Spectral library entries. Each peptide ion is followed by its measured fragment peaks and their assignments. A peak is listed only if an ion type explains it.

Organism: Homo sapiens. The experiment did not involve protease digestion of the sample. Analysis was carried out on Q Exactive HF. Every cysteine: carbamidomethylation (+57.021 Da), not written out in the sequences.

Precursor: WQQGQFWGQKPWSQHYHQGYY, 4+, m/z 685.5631
287.150 131 a2
298.119 656 b2-NH3
314.146 226 QQG internal
345.145 258 y2
349.151 95 QGY internal
443.205 95 b3
512.215 71 y4-H2O
530.227 119 y4
629.285 639 b10-NH3²⁺
667.283 116 y5
758.329 149 b6-NH3
889.908 77 y14²⁺
967.407 169 y7
1056.471 93 y16²⁺
1182.494 137 y9
1465.634 435 y11
1593.719 314 y12
1704.765 144 y13-NH3
1761.788 164 y14-NH3
1778.801 935 y14
1964.880 915 y15
2111.944 868 y16
2191.988 247 b17-H2O
2407.081 999 y19-H2O
2535.135 265 y20-H2O
2536.138 628 y20-NH3
Confidence: 99%